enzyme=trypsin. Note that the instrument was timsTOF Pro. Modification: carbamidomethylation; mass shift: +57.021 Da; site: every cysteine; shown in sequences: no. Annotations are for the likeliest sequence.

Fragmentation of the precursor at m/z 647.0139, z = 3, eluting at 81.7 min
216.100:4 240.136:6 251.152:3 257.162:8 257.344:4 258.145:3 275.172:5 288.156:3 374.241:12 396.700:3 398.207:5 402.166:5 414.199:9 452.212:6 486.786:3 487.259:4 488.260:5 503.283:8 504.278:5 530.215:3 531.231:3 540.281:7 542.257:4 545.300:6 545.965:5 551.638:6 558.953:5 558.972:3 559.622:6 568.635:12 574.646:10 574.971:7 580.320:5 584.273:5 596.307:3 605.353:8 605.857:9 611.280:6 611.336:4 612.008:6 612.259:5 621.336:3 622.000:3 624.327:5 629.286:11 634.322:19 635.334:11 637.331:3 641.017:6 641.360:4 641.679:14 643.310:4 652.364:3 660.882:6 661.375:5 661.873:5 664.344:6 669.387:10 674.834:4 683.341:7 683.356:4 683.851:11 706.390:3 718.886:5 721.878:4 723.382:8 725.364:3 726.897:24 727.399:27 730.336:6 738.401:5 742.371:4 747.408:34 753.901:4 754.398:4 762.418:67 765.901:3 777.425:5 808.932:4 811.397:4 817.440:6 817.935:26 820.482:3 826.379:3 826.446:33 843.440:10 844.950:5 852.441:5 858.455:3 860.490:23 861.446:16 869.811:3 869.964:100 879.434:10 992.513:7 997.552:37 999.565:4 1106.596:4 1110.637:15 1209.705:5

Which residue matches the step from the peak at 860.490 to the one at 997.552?
The gap equals 137.062 and corresponds to histidine (H), which has a residue mass of 137.059.

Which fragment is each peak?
{"y2": 275.17, "y3": 374.24, "y4": 503.28, "y5": 634.32, "y6": 747.41, "y7": 860.49, "y8": 997.55, "y9": 1110.64, "y10": 1209.71, "y10²⁺": 605.35, "y11²⁺": 669.39, "y12²⁺": 726.90, "y13²⁺": 762.42, "y14²⁺": 826.45, "y15²⁺": 869.96, "b3": 288.16, "b7": 730.34, "b10²⁺": 540.28, "b13²⁺": 718.89, "y2-H2O": 257.16, "y2-NH3": 258.15, "y13-NH3²⁺": 753.90, "y14-H2O²⁺": 817.44, "y14-NH3²⁺": 817.94, "y15-NH3²⁺": 861.45, "b4-H2O": 398.21, "b6-H2O": 584.27, "b8-H2O": 811.40, "p-H2O³⁺": 641.02, "int. SQ": 216.10, "int. IH": 251.15, "int. SQAD": 402.17, "int. ADQV": 414.20, "int. ILME": 487.26, "y10²⁺ iso1": 605.86, "y12²⁺ iso1": 727.40, "y13-NH3²⁺ iso1": 754.40}

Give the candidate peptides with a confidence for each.
1. SLSQADQVIHILMEVQK [firm, 99%]